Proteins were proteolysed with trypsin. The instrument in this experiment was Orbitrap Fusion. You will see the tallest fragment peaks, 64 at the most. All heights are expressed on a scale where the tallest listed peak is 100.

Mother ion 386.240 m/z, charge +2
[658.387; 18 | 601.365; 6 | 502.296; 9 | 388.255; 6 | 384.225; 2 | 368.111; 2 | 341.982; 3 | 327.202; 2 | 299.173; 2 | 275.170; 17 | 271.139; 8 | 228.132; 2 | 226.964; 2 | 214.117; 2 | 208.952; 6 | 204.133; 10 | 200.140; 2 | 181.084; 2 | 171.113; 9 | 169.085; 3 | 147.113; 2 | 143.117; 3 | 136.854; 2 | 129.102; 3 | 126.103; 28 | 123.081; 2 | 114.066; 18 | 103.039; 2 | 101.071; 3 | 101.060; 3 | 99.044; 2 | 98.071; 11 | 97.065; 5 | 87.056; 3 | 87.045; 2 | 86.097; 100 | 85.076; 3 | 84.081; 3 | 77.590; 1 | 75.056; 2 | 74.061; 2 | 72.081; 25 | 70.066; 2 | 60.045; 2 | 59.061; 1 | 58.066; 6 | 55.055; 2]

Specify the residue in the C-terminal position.
K, that is, lysine.

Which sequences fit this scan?
#1 LGVNLAGK (99%)

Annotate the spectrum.
  147.11 y1
  204.13 y2
  275.17 y3
  388.26 y4
  502.30 y5
  601.37 y6
  658.39 y7
  171.11 b2
  384.23 b4
  129.10 y1-H2O
  143.12 a2
  200.14 int NL-CO
  214.12 int VN
  228.13 int NL
  271.14 int GVN
  299.17 int NLA
  327.20 int VNL
  72.08 immonium V
  84.08 immonium K-NH3
  86.10 immonium L/I
  87.06 immonium N